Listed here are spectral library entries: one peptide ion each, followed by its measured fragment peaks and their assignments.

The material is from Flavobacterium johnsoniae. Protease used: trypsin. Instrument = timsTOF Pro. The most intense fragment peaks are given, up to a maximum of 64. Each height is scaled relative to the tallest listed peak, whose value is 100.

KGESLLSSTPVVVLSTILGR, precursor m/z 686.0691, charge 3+
MZ=232.137|INT=19 <y2>
MZ=243.109|INT=6
MZ=296.198|INT=18 <int(PVV)>
MZ=300.192|INT=5 <int(VLS)>
MZ=321.178|INT=4
MZ=341.151|INT=6
MZ=345.225|INT=11 <y3>
MZ=350.133|INT=5
MZ=378.718|INT=6
MZ=383.705|INT=8
MZ=426.235|INT=5
MZ=435.739|INT=7
MZ=458.312|INT=11 <y4>
MZ=491.766|INT=16 <b10-H2O^2+>
MZ=500.770|INT=5 <b10^2+>
MZ=501.263|INT=5
MZ=532.793|INT=7
MZ=536.304|INT=6
MZ=550.300|INT=5 <b11^2+>
MZ=559.354|INT=7 <y5>
MZ=560.352|INT=13
MZ=577.364|INT=15 <y11^2+>
MZ=577.823|INT=5
MZ=578.871|INT=7
MZ=583.341|INT=4
MZ=590.834|INT=5 <b12-H2O^2+>
MZ=599.838|INT=15 <b12^2+>
MZ=601.338|INT=13
MZ=602.360|INT=4
MZ=628.374|INT=5 <b6>
MZ=628.390|INT=5
MZ=636.218|INT=5
MZ=636.370|INT=7
MZ=640.860|INT=5 <b13-NH3^2+>
MZ=646.344|INT=6
MZ=646.386|INT=100 <y6>
MZ=649.363|INT=6 <b13^2+>
MZ=660.437|INT=5
MZ=662.290|INT=5
MZ=677.858|INT=8
MZ=679.421|INT=5
MZ=706.418|INT=4 <y14-NH3^2+>
MZ=727.431|INT=4
MZ=759.470|INT=58 <y7>
MZ=762.528|INT=5
MZ=769.461|INT=5
MZ=785.426|INT=5
MZ=823.519|INT=4
MZ=827.341|INT=6
MZ=841.534|INT=4
MZ=848.494|INT=5
MZ=854.422|INT=6
MZ=858.539|INT=34 <y8>
MZ=860.550|INT=8
MZ=885.468|INT=19 <b9-H2O>
MZ=903.483|INT=62 <b9>
MZ=906.473|INT=5
MZ=910.458|INT=7
MZ=945.487|INT=6
MZ=957.610|INT=27 <y9>
MZ=1101.597|INT=10
MZ=1157.633|INT=4
MZ=1198.666|INT=10 <b12>
MZ=1200.647|INT=6
How sure: confident